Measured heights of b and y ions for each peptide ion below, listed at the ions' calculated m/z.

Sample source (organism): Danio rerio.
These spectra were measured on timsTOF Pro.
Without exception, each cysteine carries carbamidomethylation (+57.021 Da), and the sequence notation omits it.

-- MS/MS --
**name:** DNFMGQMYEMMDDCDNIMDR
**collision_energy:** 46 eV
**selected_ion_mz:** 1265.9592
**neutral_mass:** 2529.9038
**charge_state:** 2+
质荷比,相对强度,归属
377.146,1.00,b3
693.266,0.88,b6
824.307,0.82,b7
421.186,0.80,y3
230.077,0.73,b2
1415.506,0.68,y11
1153.425,0.57,y9
987.370,0.55,b8
1247.453,0.55,b10
534.270,0.41,y4
1116.412,0.41,b9
923.371,0.39,y7
565.208,0.36,b5
648.313,0.36,y5
1284.465,0.36,y10
1544.548,0.32,y12
763.340,0.27,y6
290.146,0.20,y2
508.186,0.18,b4
1038.398,0.16,y8
1378.493,0.16,b11

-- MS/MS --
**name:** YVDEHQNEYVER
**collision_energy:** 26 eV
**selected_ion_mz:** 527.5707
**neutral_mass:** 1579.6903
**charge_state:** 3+
质荷比,相对强度,归属
709.321,1.00,y11(2+)
566.293,0.89,y4
695.336,0.74,y5
403.230,0.61,y3
537.752,0.51,y8(2+)
602.273,0.42,y9(2+)
659.787,0.42,y10(2+)
937.437,0.18,y7

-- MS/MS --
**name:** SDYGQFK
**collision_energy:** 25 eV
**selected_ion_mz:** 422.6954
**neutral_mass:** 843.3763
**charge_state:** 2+
质荷比,相对强度,归属
642.325,1.00,y5
479.261,0.64,y4
757.352,0.24,y6
294.181,0.20,y2
422.240,0.19,y3
203.066,0.13,b2
423.151,0.11,b4
366.130,0.05,b3

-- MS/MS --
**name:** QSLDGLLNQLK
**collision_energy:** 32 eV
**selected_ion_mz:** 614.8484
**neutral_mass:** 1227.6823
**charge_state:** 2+
质荷比,相对强度,归属
502.298,1.00,y4
615.382,0.70,y5
329.182,0.63,b3
900.515,0.54,y8
785.488,0.47,y7
614.314,0.41,b6
841.441,0.34,b8
728.466,0.33,y6
388.255,0.31,y3
1013.599,0.19,y9
501.230,0.17,b5
1100.631,0.17,y10

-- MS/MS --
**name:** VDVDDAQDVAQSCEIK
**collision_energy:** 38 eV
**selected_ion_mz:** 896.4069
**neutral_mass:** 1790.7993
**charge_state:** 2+
质荷比,相对强度,归属
835.398,1.00,y7
636.302,0.92,y5
1177.552,0.69,y10
544.225,0.48,b5
764.361,0.47,y6
1049.493,0.46,y9
957.416,0.41,b9
858.348,0.37,b8
549.270,0.36,y4
429.198,0.31,b4
1028.453,0.30,b10
314.171,0.28,b3
615.262,0.28,b6
1248.589,0.24,y11
389.239,0.18,y3
1156.512,0.17,b11
1363.616,0.16,y12
934.466,0.15,y8
260.197,0.07,y2
743.321,0.07,b7